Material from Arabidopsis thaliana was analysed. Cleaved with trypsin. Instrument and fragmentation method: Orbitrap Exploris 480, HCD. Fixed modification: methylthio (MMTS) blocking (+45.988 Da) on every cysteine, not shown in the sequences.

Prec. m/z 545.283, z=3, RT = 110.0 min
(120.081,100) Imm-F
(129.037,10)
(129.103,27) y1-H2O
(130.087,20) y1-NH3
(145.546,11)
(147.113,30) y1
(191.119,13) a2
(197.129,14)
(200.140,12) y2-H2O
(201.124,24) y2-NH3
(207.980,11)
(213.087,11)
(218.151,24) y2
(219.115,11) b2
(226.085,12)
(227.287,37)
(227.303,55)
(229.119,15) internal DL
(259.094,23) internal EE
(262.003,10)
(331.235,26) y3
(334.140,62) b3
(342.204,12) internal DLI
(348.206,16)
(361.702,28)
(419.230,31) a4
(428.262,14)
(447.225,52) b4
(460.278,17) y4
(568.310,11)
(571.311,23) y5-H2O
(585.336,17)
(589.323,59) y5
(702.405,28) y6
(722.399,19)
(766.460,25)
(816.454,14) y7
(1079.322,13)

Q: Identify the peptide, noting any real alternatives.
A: FADLIEENIEELAK
Conf.: almost certain